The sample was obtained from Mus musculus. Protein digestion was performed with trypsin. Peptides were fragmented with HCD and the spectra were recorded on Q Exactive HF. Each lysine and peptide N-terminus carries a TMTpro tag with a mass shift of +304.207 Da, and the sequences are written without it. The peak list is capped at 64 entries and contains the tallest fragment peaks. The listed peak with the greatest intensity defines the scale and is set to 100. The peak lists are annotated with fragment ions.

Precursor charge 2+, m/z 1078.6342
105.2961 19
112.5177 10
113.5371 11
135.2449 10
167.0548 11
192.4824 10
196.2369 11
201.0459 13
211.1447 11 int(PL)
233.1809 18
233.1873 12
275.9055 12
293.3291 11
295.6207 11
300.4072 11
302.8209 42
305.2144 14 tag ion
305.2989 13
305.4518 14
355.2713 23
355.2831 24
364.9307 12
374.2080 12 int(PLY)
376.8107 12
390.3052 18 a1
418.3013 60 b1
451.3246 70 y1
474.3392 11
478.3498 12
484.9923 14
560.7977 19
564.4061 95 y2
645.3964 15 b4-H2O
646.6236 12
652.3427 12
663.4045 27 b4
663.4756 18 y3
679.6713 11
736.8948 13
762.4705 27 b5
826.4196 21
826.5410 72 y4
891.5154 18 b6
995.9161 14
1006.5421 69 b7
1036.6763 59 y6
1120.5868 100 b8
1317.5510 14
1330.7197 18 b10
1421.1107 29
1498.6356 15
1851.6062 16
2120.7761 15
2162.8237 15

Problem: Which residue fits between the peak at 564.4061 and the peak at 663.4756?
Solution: gap=99.0695; residue=valine (V); residue mass=99.0684

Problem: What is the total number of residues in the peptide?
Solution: It has 14 residues.

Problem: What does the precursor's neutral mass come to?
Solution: Multiplying (m/z − 1.00728) by 2 gives a neutral mass of 2155.254 Da.

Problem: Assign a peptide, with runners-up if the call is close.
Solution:
1. IGSTVEDNPLYVLK | near certain

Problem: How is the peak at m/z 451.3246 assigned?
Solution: The ion at m/z 451.3246 is y1, corresponding to the last residue (K), charge 1+.

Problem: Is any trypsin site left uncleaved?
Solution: No missed cleavages.

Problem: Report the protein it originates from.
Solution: Mast cell carboxypeptidase A (Cpa3, P15089), residues 145 to 158.

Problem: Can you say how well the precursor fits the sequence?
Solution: Against the calculated m/z of 1078.6266, the error is +7.1 ppm.